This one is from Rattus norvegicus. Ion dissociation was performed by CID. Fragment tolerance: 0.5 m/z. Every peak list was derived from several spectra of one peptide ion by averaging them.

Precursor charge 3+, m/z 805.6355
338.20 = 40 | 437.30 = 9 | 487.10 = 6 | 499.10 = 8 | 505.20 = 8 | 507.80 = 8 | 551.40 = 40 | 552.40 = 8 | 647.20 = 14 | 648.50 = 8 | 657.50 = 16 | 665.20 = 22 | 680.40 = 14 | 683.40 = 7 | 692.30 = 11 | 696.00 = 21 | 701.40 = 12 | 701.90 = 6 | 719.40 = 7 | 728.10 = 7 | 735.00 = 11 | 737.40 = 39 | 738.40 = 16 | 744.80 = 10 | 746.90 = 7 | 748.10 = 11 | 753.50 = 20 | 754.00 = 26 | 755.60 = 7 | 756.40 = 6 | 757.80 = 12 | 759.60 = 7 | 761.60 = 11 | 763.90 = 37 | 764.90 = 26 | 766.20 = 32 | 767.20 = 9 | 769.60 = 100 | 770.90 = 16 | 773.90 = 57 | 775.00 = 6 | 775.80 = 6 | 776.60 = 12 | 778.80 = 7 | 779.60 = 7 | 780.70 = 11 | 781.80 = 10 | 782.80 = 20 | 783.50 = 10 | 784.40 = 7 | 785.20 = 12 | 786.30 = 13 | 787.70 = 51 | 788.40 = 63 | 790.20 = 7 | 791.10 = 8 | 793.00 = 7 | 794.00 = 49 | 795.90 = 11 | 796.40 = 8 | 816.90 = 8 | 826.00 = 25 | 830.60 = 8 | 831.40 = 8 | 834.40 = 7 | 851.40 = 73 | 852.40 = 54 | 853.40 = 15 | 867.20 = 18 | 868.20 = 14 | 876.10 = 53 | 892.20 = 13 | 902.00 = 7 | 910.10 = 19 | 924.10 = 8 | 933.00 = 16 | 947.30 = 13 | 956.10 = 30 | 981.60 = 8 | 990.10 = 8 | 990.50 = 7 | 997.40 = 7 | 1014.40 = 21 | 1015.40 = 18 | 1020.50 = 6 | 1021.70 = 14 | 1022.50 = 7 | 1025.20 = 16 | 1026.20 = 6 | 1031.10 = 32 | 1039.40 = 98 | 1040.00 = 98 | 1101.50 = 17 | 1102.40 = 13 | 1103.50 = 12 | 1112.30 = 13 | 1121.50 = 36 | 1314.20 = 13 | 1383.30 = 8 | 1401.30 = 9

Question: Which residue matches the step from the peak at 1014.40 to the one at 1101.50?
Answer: Measured gap 87.10 versus residue mass 87.03: a match to serine (S).

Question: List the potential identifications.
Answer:
1) ESC[Carbamidomethyl]QC[Carbamidomethyl]TGSDC[Carbamidomethyl]ESYNGENVYR [0.99]

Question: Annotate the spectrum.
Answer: 338.20: y2, 437.30: y3, 680.40: y5, 737.40: y6, 851.40: y7, 1014.40: y8, 507.80: y8++, 1101.50: y9, 696.00: y11++, 753.50: y12++, 876.10: y15++, 956.10: y16++, 505.20: b4, 665.20: b5, 766.20: b6, 1025.20: b9, 701.40: b12++, 782.80: b13++, 933.00: b16++, 990.10: b17++, 1039.40: b18++, 719.40: y6-H2O, 834.40: y7-NH3, 487.10: b4-H2O, 647.20: b5-H2O, 692.30: b12-H2O++, 773.90: b13-H2O++, 551.40: y4 or y9++, 738.40: y6 isotope, 767.20: b6 isotope, 1026.20: b9 isotope, 1102.40: y9 isotope

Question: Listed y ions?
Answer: y2, y3, y5, y6, y7, y8, y9, y11, y12, y15 and y16.

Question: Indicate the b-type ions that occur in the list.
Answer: b4, b5, b6, b9, b12, b13, b16, b17 and b18.

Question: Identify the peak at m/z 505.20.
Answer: That's b4 at m/z 505.20, in other words the first 4 residues (ESCQ), charge 1+.